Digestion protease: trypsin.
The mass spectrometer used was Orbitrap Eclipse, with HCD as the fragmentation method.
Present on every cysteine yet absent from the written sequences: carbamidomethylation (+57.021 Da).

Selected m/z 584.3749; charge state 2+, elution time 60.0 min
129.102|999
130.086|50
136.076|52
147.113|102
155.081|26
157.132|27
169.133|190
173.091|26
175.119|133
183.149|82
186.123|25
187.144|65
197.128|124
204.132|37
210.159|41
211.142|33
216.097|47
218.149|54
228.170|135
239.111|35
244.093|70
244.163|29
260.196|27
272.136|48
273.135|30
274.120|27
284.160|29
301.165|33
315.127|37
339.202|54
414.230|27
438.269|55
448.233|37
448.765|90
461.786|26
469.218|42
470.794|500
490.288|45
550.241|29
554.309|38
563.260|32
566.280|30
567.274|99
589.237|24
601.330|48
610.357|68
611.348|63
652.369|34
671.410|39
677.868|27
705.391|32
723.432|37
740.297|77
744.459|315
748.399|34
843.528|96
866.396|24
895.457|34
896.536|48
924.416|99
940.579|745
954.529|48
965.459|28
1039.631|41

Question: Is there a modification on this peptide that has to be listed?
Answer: None to report.

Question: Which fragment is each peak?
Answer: 147.113 y1 +K, 218.149 y2 +A, 744.459 y7, 843.528 y8 +V, 940.579 y9 +P, 470.794 y9²⁺, 228.170 b2 +KV, 129.102 y1-H2O, 130.086 y1-NH3, 461.786 y9-H2O²⁺, 210.159 b2-H2O, 211.142 b2-NH3, 284.160 internal-PVS, 610.357 internal-PVSVNL

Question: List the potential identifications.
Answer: {"KVPVSVNLLAK": "99%"}

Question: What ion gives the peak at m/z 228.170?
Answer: m/z 228.170, ion b2, the first 2 residues (KV), charge 1+.

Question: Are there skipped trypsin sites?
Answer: The enzyme failed to cut after K1, giving a count of 1.